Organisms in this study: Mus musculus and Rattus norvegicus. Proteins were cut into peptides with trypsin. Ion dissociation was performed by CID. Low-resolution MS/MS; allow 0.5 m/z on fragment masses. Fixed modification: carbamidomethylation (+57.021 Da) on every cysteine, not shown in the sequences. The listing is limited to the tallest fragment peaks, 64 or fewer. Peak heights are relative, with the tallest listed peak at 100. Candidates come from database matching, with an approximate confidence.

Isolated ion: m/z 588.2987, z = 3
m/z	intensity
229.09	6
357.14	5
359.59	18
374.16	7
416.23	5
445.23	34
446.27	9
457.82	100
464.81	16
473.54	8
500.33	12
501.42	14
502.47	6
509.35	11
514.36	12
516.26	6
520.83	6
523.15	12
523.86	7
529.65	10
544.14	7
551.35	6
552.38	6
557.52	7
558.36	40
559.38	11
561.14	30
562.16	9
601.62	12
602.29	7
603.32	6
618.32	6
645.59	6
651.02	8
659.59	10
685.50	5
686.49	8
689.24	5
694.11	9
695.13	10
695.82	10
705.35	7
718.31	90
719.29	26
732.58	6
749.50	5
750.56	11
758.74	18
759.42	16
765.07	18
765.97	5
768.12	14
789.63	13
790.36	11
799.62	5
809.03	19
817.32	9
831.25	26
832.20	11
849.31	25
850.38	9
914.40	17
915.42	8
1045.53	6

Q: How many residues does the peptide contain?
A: It contains 17 residues.

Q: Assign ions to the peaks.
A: y3 +QVK 374.16; y4 +A 445.23; y5 +L 558.36; y6 +C 718.31; y6^2 359.59; y7 +V 817.32; y8 +P 914.40; y8^2 457.82; y9^2 +S 501.42; y10^2 +G 529.65; y12^2 +GS 601.62; y15^2 +FGQ 768.12; b5 561.14; b6 +G 618.32; b7 +S 705.35; b9 +GS 849.31; b11 +PV 1045.53; b11^2 523.15; b14^2 +CLA 695.82; b16^2 +QV 809.03; y3-NH3 357.14; y10-H2O^2 520.83; b5-NH3 544.14; b9-H2O 831.25; b10-H2O^2 464.81; b11-H2O^2 514.36; y4+i 446.27; y5+i 559.38; b5+i 562.16; y6+i 719.29; b9-H2O+i 832.20; b9+i 850.38; y8+i 915.42

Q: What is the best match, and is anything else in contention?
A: LDFGQGSGSPVCLAQVK (0.99)

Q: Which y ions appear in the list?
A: y3, y4, y5, y6, y7, y8, y9, y10, y12 and y15.

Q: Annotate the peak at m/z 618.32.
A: The ion b6 accounts for m/z 618.32: the first 6 residues (LDFGQG), charge 1+.

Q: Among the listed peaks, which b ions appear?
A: b5, b6, b7, b9, b11, b14 and b16.